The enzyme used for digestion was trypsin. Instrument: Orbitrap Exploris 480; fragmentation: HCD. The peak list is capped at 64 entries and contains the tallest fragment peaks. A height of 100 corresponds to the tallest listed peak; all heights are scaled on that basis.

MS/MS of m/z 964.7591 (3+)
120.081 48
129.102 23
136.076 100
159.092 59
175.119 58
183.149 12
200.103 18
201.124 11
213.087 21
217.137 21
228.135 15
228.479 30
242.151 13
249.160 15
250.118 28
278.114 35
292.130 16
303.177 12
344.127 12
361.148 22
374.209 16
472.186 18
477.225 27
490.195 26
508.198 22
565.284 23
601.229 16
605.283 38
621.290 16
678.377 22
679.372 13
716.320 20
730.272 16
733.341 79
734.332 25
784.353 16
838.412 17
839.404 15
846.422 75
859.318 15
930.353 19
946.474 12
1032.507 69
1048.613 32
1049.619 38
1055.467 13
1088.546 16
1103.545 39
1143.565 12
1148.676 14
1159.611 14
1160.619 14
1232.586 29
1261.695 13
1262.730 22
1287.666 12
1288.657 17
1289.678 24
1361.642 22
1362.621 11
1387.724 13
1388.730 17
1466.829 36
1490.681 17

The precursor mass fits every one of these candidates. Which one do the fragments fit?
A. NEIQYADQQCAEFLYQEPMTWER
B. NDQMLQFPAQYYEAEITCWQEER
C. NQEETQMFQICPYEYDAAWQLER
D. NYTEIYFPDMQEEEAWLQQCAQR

Option D. Matched b and y ions per candidate: 1 for A, 1 for B, 1 for C and 14 for D.

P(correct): 99%
Peaks accounted for: immonium Y (136.076), y6 (733.341), y7 (846.422), y8 (1032.507), immonium W (159.092), y1 (175.119), immonium F (120.081), y9 (1103.545), y5 (605.283), b2 (278.114), y10 (1232.586), a2 (250.118), y4 (477.225), b4-H2O (490.195), b3-H2O (361.148), y11 (1361.642), int PD (213.087), y6-NH3 (716.320), int PDMQ (472.186), int AQ (200.103), y12 (1490.681), int PDMQE (601.229), int PDMQEE (730.272), b6 (784.353), b5 (621.290), int LQ (242.151), int PDM (344.127), y2 (303.177)